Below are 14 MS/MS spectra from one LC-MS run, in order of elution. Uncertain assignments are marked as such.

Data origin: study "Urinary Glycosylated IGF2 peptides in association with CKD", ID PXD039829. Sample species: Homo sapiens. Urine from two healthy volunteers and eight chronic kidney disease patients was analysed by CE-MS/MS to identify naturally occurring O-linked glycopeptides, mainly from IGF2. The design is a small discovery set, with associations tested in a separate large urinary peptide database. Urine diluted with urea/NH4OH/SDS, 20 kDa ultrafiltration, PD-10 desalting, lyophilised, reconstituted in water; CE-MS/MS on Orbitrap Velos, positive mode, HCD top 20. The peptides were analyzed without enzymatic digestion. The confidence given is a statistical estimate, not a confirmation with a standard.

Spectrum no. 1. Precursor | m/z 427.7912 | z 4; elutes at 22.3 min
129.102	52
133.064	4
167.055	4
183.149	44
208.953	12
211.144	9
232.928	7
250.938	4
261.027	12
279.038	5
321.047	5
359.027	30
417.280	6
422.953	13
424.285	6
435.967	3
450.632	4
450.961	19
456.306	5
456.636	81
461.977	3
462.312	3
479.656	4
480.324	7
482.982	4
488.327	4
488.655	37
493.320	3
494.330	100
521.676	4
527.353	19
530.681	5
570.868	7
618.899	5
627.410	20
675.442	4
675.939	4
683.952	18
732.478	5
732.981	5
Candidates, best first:
1. KVPLIRKKSLRRTL (prob. 0.90)
Elemental formula: C77H146N26O17; Precursor mass error: -0.1 ppm; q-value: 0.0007; Order not fixed by the main ion series: I5-L14
Marked peaks: 211.14 [b2-NH3+]; 424.29 [y10+++]; 461.98 [y11+++]; 462.31 [y11+++ isotope]; 494.33 [y12+++]; 527.35 [y13+++]; 570.87 [y9-NH3++]; 627.41 [y10-NH3++]; 683.95 [y11-NH3++]; 732.48 [y12-NH3++]; 732.98 [y12-NH3++ isotope]

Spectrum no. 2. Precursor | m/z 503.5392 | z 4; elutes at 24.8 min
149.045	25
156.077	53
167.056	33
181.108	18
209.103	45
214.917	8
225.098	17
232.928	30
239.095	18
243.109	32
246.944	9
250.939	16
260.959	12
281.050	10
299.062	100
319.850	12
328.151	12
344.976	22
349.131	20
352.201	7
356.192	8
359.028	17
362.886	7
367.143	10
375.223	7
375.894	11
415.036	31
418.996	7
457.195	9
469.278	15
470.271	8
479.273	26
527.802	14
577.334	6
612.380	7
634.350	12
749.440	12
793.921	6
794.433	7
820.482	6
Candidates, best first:
1. HAHKLRVDPVNFKLLSH (prob. 0.99)
Elemental formula: C92H147N29O22; Precursor mass error: +0.1 ppm; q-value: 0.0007; Order not fixed by the main ion series: H1-A2, H3-D8, F12-K13
Marked peaks: 156.08 [y1+]; 181.11 [a2+]; 209.10 [b2+]; 225.10 [y2-H2O+]; 243.11 [y2+]; 319.85 [b8+++]; 328.15 [b3-H2O+]; 352.20 [b9+++]; 356.19 [y3+]; 469.28 [y4+]; 470.27 [b8-H2O++]; 479.27 [b8++]; 527.80 [b9++]; 577.33 [b10++]; 634.35 [b11++]

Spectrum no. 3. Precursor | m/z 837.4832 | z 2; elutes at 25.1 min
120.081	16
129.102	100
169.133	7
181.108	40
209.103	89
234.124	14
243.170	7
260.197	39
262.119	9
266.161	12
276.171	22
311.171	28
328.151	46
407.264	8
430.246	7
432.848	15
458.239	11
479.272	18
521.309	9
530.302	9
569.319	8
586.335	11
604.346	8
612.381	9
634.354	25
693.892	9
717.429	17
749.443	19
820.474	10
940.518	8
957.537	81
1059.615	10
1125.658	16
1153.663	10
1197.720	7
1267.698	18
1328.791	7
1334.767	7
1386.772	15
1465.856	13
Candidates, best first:
1. HAHKLRVDPVNFKL (prob. 0.90)
Elemental formula: C77H124N24O18; Precursor mass error: -0.4 ppm; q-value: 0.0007; Order not fixed by the main ion series: H1-A2, K4-D8, P9-V10, K13-L14
Marked peaks: 120.08 [Imm-F]; 181.11 [a2+]; 209.10 [b2+]; 234.12 [internal NF-CO]; 243.17 [y2-NH3+]; 260.20 [y2+]; 262.12 [internal NF]; 266.16 [internal HK]; 276.17 [internal FK]; 311.17 [internal PVN]; 328.15 [b3-H2O+]; 407.26 [y3+]; 458.24 [internal PVNF]; 479.27 [b8++]; 521.31 [y4+]; 586.34 [internal PVNFK]; 634.35 [b11++]; 717.43 [y6+]; 940.52 [b8-NH3+]; 957.54 [b8+]; 1125.66 [a10+]; 1153.66 [b10+]; 1267.70 [b11+]; 1328.79 [y11+]; 1465.86 [y12+]

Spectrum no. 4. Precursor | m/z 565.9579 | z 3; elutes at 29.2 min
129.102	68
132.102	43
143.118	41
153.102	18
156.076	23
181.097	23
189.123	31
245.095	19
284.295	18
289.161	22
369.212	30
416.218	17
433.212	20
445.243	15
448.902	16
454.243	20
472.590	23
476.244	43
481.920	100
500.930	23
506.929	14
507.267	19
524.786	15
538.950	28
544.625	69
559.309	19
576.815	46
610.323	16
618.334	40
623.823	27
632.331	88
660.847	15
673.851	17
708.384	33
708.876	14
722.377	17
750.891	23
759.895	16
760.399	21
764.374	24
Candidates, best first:
1. RYNSKDRKSQPM[Oxidation]GL (prob. 0.90)
Elemental formula: C70H118N24O23S; Precursor mass error: -0.2 ppm; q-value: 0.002; Protein match: Zinc-alpha-2-glycoprotein (AZGP1, P25311); Protein positions: 60-73; Order not fixed by the main ion series: R1-D6, R7-K8, S9-Q10, P11-M12
Marked peaks: 132.10 [y1+]; 189.12 [y2+]; 369.21 [y4-CH4SO+]; 433.21 [y4+]; 524.79 [b8++]; 544.63 [p-CH4SO+++]; 623.82 [b10-NH3++]; 632.33 [b10++]; 764.37 [b6+]

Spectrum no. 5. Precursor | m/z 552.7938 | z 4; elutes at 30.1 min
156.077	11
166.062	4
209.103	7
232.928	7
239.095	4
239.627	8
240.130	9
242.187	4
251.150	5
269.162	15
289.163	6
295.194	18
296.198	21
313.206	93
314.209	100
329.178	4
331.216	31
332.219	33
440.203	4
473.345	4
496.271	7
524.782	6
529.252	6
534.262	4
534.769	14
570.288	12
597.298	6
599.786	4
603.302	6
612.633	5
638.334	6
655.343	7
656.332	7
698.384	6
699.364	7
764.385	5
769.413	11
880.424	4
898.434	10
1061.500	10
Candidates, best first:
1. LKENGGARLAEYHAKATEHL (prob. 0.90)
Elemental formula: C96H154N30O30; Precursor mass error: +0.6 ppm; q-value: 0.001; Protein match: Apolipoprotein A-I (APOA1, P02647); Protein positions: 205-224; Order not fixed by the main ion series: L1-K2, E3-A10, E11-H13, A16-E18, H19-L20
Marked peaks: 242.19 [b2+]; 251.15 [y2-H2O+]; 269.16 [y2+]; 570.29 [y5+]; 599.79 [y10++]; 656.33 [y18+++]; 698.38 [y6+]; 769.41 [y7+]

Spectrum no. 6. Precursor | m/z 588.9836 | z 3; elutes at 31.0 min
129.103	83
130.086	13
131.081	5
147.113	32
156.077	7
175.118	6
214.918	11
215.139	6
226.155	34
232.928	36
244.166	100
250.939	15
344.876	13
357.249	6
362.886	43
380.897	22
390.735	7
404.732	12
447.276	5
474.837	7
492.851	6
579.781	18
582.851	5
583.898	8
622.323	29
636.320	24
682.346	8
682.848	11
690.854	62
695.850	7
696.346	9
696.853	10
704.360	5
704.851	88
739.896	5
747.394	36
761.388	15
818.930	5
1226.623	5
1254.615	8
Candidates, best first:
1. LENEDRRSASLHLPK (prob. 0.90)
Elemental formula: C74H125N25O25; Precursor mass error: +0.6 ppm; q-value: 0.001; Protein match: Alpha-1-antitrypsin (SERPINA1, P01009); Protein positions: 300-314; Order not fixed by the main ion series: L1-D5, R6-S10
Marked peaks: 129.10 [y1-H2O+]; 130.09 [y1-NH3+]; 147.11 [y1+]; 215.14 [a2+]; 226.16 [y2-H2O+]; 244.17 [y2+]; 357.25 [y3+]; 579.78 [b10++]; 582.85 [y10++]; 636.32 [b11++]; 695.85 [b12-H2O++]; 696.35 [b12-H2O++ isotope]; 696.85 [b12-H2O++ 2nd isotope]; 704.85 [b12++]; 761.39 [b13++]; 1254.62 [b11-NH3+]

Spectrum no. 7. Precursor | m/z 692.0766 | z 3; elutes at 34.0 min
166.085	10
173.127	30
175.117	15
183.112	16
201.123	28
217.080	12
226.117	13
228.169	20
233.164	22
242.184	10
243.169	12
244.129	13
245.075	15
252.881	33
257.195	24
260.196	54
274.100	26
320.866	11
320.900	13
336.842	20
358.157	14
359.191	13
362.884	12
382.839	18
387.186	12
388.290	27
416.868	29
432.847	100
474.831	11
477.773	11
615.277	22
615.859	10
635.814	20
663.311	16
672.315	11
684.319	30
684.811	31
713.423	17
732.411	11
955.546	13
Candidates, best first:
1. LSEGLKLVDKFLEDVKKL (prob. 0.90)
Elemental formula: C96H164N22O28; Precursor mass error: -0.3 ppm; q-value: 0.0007; Protein match: Alpha-1-antitrypsin (SERPINA1, P01009); Protein positions: 144-161; Order not fixed by the main ion series: L1-S2, E3-G4, L5-D9, K10-F11, L12-V15, K17-L18
Marked peaks: 173.13 [a2+]; 183.11 [b2-H2O+]; 201.12 [b2+]; 242.18 [y2-H2O+]; 243.17 [y2-NH3+]; 260.20 [y2+]; 274.10 [internal SEG]; 358.16 [internal LED]; 359.19 [a4+]; 387.19 [b4+]; 388.29 [y3+]; 615.86 [b11++]; 713.42 [y6-H2O+]; 955.55 [b9+]

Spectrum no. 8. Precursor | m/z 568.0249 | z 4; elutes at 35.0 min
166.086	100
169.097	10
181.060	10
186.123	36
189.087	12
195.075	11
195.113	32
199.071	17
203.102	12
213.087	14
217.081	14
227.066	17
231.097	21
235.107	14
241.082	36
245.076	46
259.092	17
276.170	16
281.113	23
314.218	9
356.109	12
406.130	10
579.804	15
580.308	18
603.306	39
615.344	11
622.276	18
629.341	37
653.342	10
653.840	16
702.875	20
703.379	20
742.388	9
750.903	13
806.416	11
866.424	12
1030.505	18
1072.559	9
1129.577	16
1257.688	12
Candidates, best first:
1. KGKWERPFEVKDTEEEDF (prob. 0.90)
Elemental formula: C102H149N25O34; Precursor mass error: +0.3 ppm; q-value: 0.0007; Protein match: Alpha-1-antitrypsin (SERPINA1, P01009); Protein positions: 215-232; Order not fixed by the main ion series: K1-G2, W4-E5, R6-E9, V10-D12, T13-E16
Marked peaks: 166.09 [y1+]; 169.10 [b2-NH3+]; 186.12 [b2+]; 281.11 [y2+]; 314.22 [b3+]; 579.80 [b9++]; 580.31 [b9++ isotope]; 629.34 [b5+]; 742.39 [b12-NH3++]; 750.90 [b12++]

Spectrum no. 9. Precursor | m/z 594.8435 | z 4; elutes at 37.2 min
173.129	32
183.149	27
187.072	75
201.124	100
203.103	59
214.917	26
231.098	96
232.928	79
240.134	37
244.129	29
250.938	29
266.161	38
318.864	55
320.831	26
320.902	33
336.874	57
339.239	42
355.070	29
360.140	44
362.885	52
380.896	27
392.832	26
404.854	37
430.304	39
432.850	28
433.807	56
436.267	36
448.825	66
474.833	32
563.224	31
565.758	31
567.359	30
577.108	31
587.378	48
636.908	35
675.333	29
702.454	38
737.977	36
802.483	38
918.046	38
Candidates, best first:
1. ADLSGVTEEAPLKLSKAVHKAVL (prob. 0.90)
Elemental formula: C106H182N28O33; Precursor mass error: +1.0 ppm; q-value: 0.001; Protein match: Alpha-1-antitrypsin (SERPINA1, P01009); Protein positions: 340-362; Order not fixed by the main ion series: A1-D2, L3-E8, P11-V18, K20-L23
Marked peaks: 187.07 [b2+]; 430.30 [y4+]; 567.36 [y5+]; 702.45 [y13++]; 737.98 [y14++]; 802.48 [y15++]

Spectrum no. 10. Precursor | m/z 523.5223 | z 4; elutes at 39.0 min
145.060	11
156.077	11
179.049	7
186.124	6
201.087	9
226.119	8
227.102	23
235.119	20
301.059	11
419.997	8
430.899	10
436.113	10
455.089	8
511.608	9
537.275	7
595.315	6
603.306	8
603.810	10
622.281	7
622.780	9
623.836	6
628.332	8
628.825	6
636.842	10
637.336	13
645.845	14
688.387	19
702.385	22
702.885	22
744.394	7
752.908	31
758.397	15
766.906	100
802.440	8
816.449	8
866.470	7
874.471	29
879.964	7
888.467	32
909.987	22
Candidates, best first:
1. VGHQRNNRQVTLEVSGAEP (prob. 0.90)
Elemental formula: C86H143N31O30; Precursor mass error: -0.8 ppm; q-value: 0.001; Protein match: Secreted and transmembrane protein 1 (SECTM1, Q8WVN6); Protein positions: 120-138; Order not fixed by the main ion series: V1-V10, S15-G16, A17-P19
Marked peaks: 145.06 [internal SG]; 201.09 [internal AE]; 227.10 [y2-H2O+]; 430.90 [b11+++]; 511.61 [b13+++]; 537.28 [b9-NH3++]; 595.32 [b10++]; 636.84 [b11-H2O++]; 637.34 [b11-NH3++]; 645.85 [b11++]; 702.39 [b12++]; 702.89 [b12++ isotope]; 758.40 [b13-NH3++]; 766.91 [b13++]; 816.45 [b14++]; 879.96 [b16-NH3++]; 888.47 [b16++]

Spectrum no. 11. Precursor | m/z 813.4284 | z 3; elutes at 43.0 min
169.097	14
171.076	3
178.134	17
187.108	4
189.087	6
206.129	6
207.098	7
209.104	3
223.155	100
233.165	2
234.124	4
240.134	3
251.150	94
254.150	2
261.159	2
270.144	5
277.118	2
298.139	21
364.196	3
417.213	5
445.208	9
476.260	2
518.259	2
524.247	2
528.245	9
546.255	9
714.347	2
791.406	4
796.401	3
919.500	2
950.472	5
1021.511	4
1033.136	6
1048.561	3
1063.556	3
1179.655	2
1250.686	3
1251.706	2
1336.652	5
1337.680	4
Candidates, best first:
1. HLPAEFTPAVHASLDKFLASVST (prob. 0.60)
2. something unlisted (prob. 0.40)
Marked peaks: 169.10 [internal PA]; 187.11 [internal SV]; 189.09 [y2-H2O+]; 207.10 [y2+]; 209.10 [internal HA]; 223.16 [a2+]; 233.17 [internal FL-CO]; 251.15 [b2+]; 261.16 [internal FL]; 270.14 [internal TPA]; 277.12 [internal EF]; 298.14 [internal PAE]; 417.21 [internal FTPA]; 445.21 [internal PAEF]; 476.26 [internal PAVHA]; 546.26 [internal PAEFT]; 796.40 [b7+]; 950.47 [y9-NH3+]; 1063.56 [b10+]

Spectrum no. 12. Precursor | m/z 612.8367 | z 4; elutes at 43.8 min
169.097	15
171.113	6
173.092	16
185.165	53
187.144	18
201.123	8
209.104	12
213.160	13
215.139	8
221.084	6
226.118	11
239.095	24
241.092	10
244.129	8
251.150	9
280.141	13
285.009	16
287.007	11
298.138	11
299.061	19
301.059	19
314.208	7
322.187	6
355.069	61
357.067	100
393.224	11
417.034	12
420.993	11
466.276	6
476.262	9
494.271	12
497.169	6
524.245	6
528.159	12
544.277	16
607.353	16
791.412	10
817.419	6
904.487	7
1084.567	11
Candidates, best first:
1. LVTLAAHLPAEFTPAVHASLDKF (prob. 0.60)
2. something unlisted (prob. 0.40)
Marked peaks: 185.17 [a2+]; 213.16 [b2+]; 314.21 [b3+]; 494.27 [y9++]; 817.42 [y7+]; 1084.57 [y10+]

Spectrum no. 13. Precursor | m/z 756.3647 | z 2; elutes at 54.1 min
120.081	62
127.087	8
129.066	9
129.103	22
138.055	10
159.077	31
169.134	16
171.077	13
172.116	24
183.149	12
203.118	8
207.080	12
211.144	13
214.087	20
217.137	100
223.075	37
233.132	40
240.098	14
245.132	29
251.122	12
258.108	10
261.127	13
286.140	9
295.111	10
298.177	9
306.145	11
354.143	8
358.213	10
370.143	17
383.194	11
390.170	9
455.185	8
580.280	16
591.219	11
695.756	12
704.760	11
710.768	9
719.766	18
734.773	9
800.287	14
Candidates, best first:
1. MIEQNTKSPLFM[Oxidation]G (prob. 0.70)
2. M[Oxidation]IEQNTKSPLFMG (prob. 0.20)
Protein match: Alpha-1-antitrypsin (SERPINA1, P01009); Protein positions: 398-410
Marked peaks under the best match: 120.08 [Imm-F]; 159.08 [y2-CH4SO+]; 217.14 [a2+]; 223.08 [y2+]; 245.13 [b2+]; 298.18 [internal SPL]; 306.15 [y3-CH4SO+]; 358.21 [internal PLF]; 370.14 [y3+]; 580.28 [y5+]

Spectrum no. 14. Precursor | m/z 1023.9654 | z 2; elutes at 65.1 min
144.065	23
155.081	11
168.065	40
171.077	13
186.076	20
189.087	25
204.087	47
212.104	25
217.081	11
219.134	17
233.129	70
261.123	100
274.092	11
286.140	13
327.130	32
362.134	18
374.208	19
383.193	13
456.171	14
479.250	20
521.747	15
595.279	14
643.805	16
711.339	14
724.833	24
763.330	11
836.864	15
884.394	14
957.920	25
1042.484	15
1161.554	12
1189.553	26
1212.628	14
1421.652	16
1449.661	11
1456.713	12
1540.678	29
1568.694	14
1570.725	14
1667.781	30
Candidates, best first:
1. DTYPNDETTERVFPYIS (prob. 0.90)
Elemental formula: C91H131N21O33; Precursor mass error: -2.7 ppm; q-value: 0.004; Protein match: Vesicular integral-membrane protein VIP36 (LMAN2, Q12907); Protein positions: 162-178; Order not fixed by the main ion series: D1-T2, D6-E7, T8-F13, P14-Y15, I16-S17
Marked peaks: 189.09 [a2+]; 217.08 [b2+]; 219.13 [y2+]; 362.13 [b3-H2O+]; 479.25 [y4+]; 1212.63 [y10+]; 1456.71 [y12+]; 1568.69 [b13+]; 1570.73 [y13+]; 1667.78 [y14+]